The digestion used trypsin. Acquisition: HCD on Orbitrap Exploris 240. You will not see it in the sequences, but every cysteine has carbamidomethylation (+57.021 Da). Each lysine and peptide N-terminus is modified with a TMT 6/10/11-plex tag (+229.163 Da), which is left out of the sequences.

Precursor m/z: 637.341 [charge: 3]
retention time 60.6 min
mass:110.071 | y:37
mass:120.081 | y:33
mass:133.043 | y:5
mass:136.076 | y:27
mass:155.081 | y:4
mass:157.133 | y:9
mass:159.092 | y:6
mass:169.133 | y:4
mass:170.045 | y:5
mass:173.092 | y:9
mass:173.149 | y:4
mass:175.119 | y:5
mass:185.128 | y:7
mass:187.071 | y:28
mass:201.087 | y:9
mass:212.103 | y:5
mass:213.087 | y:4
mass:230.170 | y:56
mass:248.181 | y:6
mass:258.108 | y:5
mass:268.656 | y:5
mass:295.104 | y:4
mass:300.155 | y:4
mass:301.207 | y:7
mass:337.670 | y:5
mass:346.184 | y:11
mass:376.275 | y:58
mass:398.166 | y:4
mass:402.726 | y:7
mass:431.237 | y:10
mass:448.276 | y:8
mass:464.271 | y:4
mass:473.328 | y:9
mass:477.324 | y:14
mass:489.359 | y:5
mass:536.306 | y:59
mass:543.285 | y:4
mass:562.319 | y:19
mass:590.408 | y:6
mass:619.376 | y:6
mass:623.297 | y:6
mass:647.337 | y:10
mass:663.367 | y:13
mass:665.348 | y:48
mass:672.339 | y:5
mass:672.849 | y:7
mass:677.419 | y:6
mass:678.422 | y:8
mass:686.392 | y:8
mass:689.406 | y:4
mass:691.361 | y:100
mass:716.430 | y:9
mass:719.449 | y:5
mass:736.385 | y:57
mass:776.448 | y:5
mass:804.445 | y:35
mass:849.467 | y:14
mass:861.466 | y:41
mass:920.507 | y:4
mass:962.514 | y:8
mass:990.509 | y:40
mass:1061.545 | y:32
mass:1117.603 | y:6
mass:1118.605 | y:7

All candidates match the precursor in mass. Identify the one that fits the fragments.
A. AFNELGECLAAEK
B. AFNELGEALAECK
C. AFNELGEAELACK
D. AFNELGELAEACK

(B)
Matched b and y ions per candidate: 9 for A, 15 for B, 13 for C and 12 for D.

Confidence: near certain
Matched peaks:
- y1, 376.275
- y2, 536.306
- y2²⁺, 268.656
- y3, 665.348
- y4, 736.385
- y5, 849.467
- y6, 920.507
- b1, 301.207
- b2, 448.276
- b3, 562.319
- b4, 691.361
- b5, 804.445
- b6, 861.466
- b7, 990.509
- b8, 1061.545
- y3-H2O, 647.337
- a4, 663.367
- a5, 776.448
- a7, 962.514
- int(AL-CO), 157.133
- int(EA-CO), 173.092
- int(AL), 185.128
- int(GE), 187.071
- int(EA), 201.087
- int(GEA), 258.108
- int(ELG), 300.155
- immonium F, 120.081
- immonium C(cam), 133.043
- whole tag, 230.170